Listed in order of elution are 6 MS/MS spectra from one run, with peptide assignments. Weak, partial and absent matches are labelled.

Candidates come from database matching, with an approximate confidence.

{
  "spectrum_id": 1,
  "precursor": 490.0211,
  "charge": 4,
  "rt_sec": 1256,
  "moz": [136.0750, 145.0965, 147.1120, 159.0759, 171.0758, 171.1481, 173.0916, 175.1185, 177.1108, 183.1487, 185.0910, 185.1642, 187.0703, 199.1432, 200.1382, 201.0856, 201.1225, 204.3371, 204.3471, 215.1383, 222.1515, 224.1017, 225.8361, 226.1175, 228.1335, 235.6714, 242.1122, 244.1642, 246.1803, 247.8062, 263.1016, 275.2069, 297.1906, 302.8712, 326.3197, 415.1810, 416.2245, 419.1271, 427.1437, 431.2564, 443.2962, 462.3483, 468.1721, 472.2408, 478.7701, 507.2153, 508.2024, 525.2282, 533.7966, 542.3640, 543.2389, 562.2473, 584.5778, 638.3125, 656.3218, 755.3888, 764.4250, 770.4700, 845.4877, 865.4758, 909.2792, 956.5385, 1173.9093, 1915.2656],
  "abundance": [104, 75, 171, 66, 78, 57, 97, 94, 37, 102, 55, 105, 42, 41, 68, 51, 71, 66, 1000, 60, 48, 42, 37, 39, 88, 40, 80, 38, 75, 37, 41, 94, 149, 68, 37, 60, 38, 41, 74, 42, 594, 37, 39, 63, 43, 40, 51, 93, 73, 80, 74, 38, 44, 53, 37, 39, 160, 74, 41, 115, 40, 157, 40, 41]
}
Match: ATSTAELVVQGEEVVPAKK as its M+1 isotope (confidence 90%)
Identified fragments: y1 147.1120; y2 275.2069; y4 443.2962; y4++ 222.1515; y5 542.3640; y7 770.4700; y9 956.5385; y9++ 478.7701; b2 173.0916; y10-H2O++ 533.7966; b3-H2O 242.1122; b6-H2O 543.2389; b7-H2O 656.3218; b8-H2O 755.3888; a2 145.0965; int(PAK) 297.1906; int(GEEV) 415.1810

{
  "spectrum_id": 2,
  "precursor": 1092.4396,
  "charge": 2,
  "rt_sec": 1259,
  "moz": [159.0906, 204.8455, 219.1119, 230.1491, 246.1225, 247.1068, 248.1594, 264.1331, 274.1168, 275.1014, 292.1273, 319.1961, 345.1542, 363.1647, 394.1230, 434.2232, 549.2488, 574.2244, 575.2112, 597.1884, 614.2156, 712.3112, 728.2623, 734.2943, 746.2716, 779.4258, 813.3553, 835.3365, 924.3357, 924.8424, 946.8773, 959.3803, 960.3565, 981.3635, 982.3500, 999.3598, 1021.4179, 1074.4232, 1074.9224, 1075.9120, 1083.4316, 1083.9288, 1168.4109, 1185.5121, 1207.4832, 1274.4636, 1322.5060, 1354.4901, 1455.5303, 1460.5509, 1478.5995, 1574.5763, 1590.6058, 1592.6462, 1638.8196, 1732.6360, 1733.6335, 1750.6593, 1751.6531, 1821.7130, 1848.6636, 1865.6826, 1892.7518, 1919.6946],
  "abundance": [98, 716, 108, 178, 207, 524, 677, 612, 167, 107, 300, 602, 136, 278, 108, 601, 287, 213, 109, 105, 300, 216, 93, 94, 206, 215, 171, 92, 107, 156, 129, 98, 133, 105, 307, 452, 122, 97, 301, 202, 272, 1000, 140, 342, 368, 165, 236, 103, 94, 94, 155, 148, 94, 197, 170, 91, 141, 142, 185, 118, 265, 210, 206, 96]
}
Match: unknown

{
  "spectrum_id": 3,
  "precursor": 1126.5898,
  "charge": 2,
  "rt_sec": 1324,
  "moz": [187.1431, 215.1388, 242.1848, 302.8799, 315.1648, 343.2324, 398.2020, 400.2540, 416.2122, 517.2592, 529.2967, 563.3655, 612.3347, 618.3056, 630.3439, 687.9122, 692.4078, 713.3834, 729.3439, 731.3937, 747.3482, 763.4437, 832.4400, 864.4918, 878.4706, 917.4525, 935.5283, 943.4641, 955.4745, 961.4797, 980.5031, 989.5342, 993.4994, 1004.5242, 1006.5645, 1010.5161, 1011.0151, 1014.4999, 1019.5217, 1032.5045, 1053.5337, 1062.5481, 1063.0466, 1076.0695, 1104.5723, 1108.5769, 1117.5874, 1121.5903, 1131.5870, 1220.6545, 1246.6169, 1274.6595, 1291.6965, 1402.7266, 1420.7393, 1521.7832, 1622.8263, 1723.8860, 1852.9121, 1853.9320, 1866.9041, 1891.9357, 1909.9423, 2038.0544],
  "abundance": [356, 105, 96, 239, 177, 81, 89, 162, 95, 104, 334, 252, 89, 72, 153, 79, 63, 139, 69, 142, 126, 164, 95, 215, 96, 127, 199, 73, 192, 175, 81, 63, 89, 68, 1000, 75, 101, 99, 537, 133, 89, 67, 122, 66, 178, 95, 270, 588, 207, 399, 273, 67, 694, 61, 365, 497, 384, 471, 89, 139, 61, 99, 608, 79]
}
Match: TLKGETTTEAVDAATAEK(+42.01)VFK (confidence 45%) or something unlisted (confidence 55%)
Identified fragments: y4 563.3655; y5 692.4078; y6 763.4437; y7 864.4918; y8 935.5283; y9 1006.5645; y10 1121.5903; y11 1220.6545; y12 1291.6965; y13 1420.7393; y14 1521.7832; y15 1622.8263; y16 1723.8860; y17 1852.9121; y18 1909.9423; y18++ 955.4745; y19 2038.0544; y19++ 1019.5217; y20++ 1076.0695; b2 215.1388; b3 343.2324; b4 400.2540; b5 529.2967; b6 630.3439; b7 731.3937; b8 832.4400; b9 961.4797; b10 1032.5045; b11 1131.5870; b12 1246.6169; b20++ 1053.5337; y9-NH3 989.5342; y10-NH3 1104.5723; y12-NH3 1274.6595; y13-H2O 1402.7266; y18-H2O 1891.9357; y19-H2O++ 1010.5161; y19-NH3++ 1011.0151; b6-H2O 612.3347; b7-H2O 713.3834; b9-H2O 943.4641; b10-H2O 1014.4999; a2 187.1431; a10 1004.5242; precursor-H2O++ 1117.5874; int(LK) 242.1848; int(KGE) 315.1648; int(KGET) 416.2122

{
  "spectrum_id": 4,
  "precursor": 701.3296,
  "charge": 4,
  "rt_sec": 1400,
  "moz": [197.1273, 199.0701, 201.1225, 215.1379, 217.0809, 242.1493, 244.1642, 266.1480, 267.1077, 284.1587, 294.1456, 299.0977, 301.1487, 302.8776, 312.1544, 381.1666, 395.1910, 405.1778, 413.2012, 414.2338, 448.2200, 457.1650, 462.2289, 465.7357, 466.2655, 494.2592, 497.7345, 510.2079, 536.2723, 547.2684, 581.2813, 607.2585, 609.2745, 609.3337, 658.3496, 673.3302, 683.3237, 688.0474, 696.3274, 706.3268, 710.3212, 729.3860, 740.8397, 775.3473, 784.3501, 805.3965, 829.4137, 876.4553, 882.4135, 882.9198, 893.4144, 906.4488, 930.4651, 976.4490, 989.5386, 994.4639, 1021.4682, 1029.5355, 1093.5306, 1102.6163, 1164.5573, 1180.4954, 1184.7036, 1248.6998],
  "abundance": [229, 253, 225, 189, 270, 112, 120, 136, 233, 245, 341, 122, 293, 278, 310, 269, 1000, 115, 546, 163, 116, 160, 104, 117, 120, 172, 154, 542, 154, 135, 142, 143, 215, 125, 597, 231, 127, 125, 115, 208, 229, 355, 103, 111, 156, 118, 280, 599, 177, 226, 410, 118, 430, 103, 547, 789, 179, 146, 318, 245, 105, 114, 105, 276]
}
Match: ESITVGWHEPVSN(+0.98)GGSAVTGYHLEM(+15.99)K (confidence 90%)
Identified fragments: y2 294.1456; y4 536.2723; y5 673.3302; y7 893.4144; y8 994.4639; y8++ 497.7345; y9 1093.5306; y9++ 547.2684; y10 1164.5573; y13++ 683.3237; y14++ 740.8397; y15++ 784.3501; y17++ 882.4135; b2 217.0809; y3-H2O 405.1778; y5-CH4SO 609.3337; y7-CH4SO 829.4137; y8-CH4SO 930.4651; y8-H2O 976.4490; y8-CH4SO++ 465.7357; y9-CH4SO 1029.5355; y15-H2O++ 775.3473; b2-H2O 199.0701; b3-H2O 312.1544; b4-H2O 413.2012; b9-H2O 1021.4682; b13-H2O++ 710.3212; int(PVS-H2O) 266.1480; int(PVS) 284.1587; int(GWH) 381.1666; int(GWHE) 510.2079; y17++ M+1 882.9198

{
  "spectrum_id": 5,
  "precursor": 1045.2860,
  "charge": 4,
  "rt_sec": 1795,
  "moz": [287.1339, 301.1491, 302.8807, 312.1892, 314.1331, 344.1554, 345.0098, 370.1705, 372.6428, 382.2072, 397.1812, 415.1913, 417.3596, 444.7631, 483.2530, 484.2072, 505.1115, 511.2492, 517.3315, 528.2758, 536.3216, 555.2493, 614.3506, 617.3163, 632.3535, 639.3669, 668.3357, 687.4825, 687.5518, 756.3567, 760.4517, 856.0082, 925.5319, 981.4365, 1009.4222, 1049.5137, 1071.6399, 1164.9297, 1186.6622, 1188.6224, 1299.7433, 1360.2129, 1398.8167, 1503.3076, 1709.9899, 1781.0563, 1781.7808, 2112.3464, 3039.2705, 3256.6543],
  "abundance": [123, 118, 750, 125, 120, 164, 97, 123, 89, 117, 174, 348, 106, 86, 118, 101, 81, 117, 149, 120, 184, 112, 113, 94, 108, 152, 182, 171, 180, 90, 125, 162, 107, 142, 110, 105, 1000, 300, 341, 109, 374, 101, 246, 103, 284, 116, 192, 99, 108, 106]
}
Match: NTAGAISAPSESTGTIIC(+57.02)KDEYEAPTIVLDPTIKDGLTVK as its M+2 isotope (confidence 90%)
Identified fragments: y5 517.3315; y6 632.3535; y7 760.4517; y10 1071.6399; y10++ 536.3216; y11 1186.6622; y12 1299.7433; y13 1398.8167; y16 1709.9899; b3 287.1339; b4 344.1554; b5 415.1913; b6 528.2758; y6-H2O 614.3506; b5-H2O 397.1812; b6-NH3 511.2492; b8-H2O 668.3357; int(KDG) 301.1491; int(PTI) 312.1892; int(PSE) 314.1331; int(PTIVLD) 639.3669

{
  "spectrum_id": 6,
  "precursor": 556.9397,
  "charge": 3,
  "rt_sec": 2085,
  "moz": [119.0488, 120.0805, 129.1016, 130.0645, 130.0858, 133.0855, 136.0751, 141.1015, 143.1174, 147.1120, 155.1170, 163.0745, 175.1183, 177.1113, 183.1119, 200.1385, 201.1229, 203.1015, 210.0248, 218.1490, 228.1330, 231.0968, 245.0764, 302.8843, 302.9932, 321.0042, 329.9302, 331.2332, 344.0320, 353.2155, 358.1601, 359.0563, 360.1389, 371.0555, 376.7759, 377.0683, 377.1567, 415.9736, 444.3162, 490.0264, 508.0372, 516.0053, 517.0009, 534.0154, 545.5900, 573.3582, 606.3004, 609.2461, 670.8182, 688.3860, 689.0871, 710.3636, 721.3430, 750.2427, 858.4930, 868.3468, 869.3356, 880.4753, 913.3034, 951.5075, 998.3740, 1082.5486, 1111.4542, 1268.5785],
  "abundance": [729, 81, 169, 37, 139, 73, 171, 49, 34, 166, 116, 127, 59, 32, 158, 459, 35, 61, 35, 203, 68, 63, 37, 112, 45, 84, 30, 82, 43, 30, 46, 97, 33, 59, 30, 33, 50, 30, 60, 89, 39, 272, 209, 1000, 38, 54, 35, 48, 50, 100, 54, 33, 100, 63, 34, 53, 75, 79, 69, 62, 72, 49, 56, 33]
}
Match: NLTEEMAGLDEIIAK with a sodium ion in place of a proton (+21.982 Da) (unlocalised) (confidence 90%)
Identified fragments: y1 147.1120; y2 218.1490; y3 331.2332; y4 444.3162; y5 573.3582; y6 710.3636; y8 880.4753; y9 951.5075; y10 1082.5486; y11++ 606.3004; y12++ 670.8182; y13++ 721.3430; b2 228.1330; y1-H2O 129.1016; y1-NH3 130.0858; y2-NH3 201.1229; a2 200.1385; int(TEE) 360.1389

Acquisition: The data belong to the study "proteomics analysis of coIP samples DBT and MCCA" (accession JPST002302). Organism(s): Mus musculus. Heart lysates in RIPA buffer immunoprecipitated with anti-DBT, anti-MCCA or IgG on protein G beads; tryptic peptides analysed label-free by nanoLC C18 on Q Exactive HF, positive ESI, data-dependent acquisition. Proteins were subjected to digestion with trypsin. Fragmentation technique: HCD.